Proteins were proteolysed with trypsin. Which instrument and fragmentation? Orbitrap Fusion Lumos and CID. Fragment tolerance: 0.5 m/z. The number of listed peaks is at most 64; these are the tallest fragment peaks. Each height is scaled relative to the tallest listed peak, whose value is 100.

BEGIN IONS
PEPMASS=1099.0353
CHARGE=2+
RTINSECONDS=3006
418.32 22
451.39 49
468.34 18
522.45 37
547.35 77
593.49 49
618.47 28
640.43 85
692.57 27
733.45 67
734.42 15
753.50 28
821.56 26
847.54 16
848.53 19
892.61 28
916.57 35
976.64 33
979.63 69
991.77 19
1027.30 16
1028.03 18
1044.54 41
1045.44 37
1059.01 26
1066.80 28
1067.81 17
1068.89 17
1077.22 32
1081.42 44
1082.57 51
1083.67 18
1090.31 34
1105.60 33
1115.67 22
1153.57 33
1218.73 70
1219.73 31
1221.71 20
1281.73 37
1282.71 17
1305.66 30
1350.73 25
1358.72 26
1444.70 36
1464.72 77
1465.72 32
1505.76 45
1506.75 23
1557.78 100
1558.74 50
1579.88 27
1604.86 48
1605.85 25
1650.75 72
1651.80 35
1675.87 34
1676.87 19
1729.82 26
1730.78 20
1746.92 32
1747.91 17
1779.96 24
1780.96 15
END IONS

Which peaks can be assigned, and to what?
y5 = 547.35, y7 +AD = 733.45, y8 +D = 848.53, y10 +SF = 1082.57, y11 +A = 1153.57, y12 +Q = 1281.73, y13 +Y = 1444.70, y14 +L = 1557.78, y16 +GD = 1729.82, b1 +(tmtpro)-Y = 468.34, b3 +GD = 640.43, b4 +L = 753.50, b5 +Y = 916.57, b6 +Q = 1044.54, b7 +A = 1115.67, b10 +SFD = 1464.72, b12 +AD = 1650.75, parent-H2O 2+ = 1090.31, y7 13C = 734.42, y10 13C = 1083.67, y12 13C = 1282.71, b10 13C = 1465.72, y14 13C = 1558.74, b12 13C = 1651.80, y16 13C = 1730.78

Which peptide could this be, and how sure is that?
(tmtpro)-YGDLYQASFDADSATLR
Posterior probability: 99%

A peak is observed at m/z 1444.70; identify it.
The ion observed at m/z 1444.70 is y13. It represents the last 13 residues (YQASFDADSATLR), charge 1+.

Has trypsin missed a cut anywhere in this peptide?
No site was missed.

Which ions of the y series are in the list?
y5, y7, y8, y10, y11, y12, y13, y14 and y16.

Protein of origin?
Integrator complex subunit 7 (INTS7, Q9NVH2), residues 685 to 701.